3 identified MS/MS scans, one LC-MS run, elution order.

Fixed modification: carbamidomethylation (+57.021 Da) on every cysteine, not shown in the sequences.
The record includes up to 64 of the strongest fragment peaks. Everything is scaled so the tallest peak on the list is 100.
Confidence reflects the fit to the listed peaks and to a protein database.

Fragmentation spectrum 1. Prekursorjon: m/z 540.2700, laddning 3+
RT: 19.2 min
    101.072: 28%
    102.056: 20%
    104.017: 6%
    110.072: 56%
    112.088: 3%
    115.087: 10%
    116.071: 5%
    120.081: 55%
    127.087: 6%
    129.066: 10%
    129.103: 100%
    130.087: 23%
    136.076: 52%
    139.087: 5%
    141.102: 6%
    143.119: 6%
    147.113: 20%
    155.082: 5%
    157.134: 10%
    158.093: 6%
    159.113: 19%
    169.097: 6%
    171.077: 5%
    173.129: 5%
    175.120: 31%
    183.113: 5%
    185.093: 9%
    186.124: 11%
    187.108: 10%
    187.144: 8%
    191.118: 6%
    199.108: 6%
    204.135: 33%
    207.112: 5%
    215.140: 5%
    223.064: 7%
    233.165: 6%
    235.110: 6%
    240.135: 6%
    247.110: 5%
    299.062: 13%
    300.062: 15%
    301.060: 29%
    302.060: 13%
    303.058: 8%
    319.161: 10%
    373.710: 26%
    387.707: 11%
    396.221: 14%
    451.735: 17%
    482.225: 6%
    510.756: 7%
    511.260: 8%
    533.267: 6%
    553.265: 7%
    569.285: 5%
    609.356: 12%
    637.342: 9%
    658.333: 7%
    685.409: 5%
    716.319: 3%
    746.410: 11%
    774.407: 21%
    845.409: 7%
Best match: (carb)-LLRGYEQYAYDGK
Match confidence: 99%
Lower-ranked matches: none
Modified residues: carbamylation on the N-terminus
Calculated mass: 1617.7787 Da
Cleavages seen: 6 of 12
Precursor neutral mass: 1617.788 Da
Assigned peaks: 129.103 -> a1, 136.076 -> imm. Y, 204.135 -> y2, 101.072 -> imm. Q, 130.087 -> y1-NH3, 147.113 -> y1, 102.056 -> imm. E, 186.124 -> y2-H2O, 187.108 -> y2-NH3, 319.161 -> y3, 553.265 -> y5, 482.225 -> y4, 569.285 -> b9++, 112.088 -> imm. R-NH3, 716.319 -> y6

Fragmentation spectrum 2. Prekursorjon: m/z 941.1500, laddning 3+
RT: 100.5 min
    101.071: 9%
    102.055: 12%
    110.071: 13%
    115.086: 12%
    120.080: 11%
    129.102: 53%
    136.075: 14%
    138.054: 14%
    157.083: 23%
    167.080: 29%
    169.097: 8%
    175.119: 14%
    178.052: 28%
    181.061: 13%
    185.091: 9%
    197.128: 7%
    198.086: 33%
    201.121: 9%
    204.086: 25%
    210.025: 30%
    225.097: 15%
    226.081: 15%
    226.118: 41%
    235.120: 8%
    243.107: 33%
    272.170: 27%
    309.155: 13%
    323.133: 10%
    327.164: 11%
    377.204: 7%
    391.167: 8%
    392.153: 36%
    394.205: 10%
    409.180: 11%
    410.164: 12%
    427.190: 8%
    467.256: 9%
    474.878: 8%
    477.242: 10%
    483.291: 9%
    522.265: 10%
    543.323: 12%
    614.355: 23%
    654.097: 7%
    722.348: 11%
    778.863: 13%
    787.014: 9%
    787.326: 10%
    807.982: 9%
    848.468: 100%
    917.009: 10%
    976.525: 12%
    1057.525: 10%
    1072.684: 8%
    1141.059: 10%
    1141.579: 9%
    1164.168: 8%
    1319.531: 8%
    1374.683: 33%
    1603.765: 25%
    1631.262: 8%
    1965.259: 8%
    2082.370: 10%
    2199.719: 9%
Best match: QNPSLPAPQTLAGGN(deam)PETAQPHAGTLPR
Match confidence: 85%
Lower-ranked matches: QNPSLPAPQ(deam)TLAGGNPETAQPHAGTLPR [5%]
Modified residues: deamidation on N15
Calculated mass: 2820.4155 Da
Cleavages seen: 11 of 27
Precursor neutral mass: 2820.428 Da
Assigned peaks, assuming the first: 848.468 -> y8, 243.107 -> b2, 272.170 -> y2, 1603.765 -> y16, 614.355 -> y6, 226.081 -> b2-NH3, 225.097 -> b2-H2O, 175.119 -> y1, 309.155 -> int. PQT-H2O, 110.071 -> imm. H, 410.164 -> b4-NH3, 102.055 -> imm. E, 543.323 -> y5, 976.525 -> y9, 409.180 -> b4-H2O, 327.164 -> int. PQT, 522.265 -> b5-H2O, 1057.525 -> y21++, 323.133 -> b3-NH3, 394.205 -> int. PAPQ, 1141.579 -> y23++, 101.071 -> a1, 427.190 -> b4

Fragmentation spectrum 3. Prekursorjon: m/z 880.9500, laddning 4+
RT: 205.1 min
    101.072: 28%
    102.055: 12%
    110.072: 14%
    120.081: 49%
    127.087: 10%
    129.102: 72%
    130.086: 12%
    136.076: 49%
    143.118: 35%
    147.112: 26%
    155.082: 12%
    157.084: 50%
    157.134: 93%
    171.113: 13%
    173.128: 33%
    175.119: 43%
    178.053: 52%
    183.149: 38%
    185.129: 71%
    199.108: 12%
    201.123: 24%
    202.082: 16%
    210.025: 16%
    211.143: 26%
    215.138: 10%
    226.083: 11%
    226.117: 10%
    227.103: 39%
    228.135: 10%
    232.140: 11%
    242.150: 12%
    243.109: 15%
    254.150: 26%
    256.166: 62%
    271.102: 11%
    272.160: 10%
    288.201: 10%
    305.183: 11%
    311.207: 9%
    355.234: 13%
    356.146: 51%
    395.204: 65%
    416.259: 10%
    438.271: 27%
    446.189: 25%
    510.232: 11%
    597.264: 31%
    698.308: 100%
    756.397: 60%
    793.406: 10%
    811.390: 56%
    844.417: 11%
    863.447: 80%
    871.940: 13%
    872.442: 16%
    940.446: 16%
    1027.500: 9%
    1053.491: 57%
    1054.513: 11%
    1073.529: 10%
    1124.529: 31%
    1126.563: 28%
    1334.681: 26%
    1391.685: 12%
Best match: AIAVTVQEMVTKSNTSPEELGPLANQLTSDYGR with an M+1 precursor
Match confidence: 85%
Lower-ranked matches: none
Modified residues: none
Calculated mass: 3518.7563 Da
Cleavages seen: 14 of 32
Precursor neutral mass: 3519.771 Da (M+1 peak)
Assigned peaks: 698.308 -> y6, 157.134 -> a2, 185.129 -> b2, 395.204 -> y3, 256.166 -> b3, 1053.491 -> y9, 811.390 -> y7, 356.146 -> int. PEE, 136.076 -> imm. Y, 175.119 -> y1, 227.103 -> int. PE, 183.149 -> int. PL-CO, 143.118 -> int. AV-CO, 173.128 -> int. VT-CO, 597.264 -> y5, 1124.529 -> y10, 101.072 -> imm. Q, 438.271 -> b5-H2O, 254.150 -> int. AVT-H2O, 1334.681 -> y12, 211.143 -> int. PL, 201.123 -> int. VT, 202.082 -> int. SN, 243.109 -> int. NQ, 171.113 -> int. AV, 355.234 -> b4, 199.108 -> int. PE-CO, 155.082 -> int. GP, 1391.685 -> y13, 242.150 -> int. QL, 102.055 -> imm. E, 510.232 -> y4, 232.140 -> y2, 228.135 -> int. VQ, 215.138 -> int. LT, 272.160 -> int. AVT, 127.087 -> int. GP-CO

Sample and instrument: In terms of species, the sample is from Homo sapiens. Conditions of this sample: material: peripheral blood mononuclear cells; treatment: inflammatory stimulation plus dexamethasone; extract: cytoplasmic proteins. The sample was digested using trypsin. Peptides were fragmented with HCD.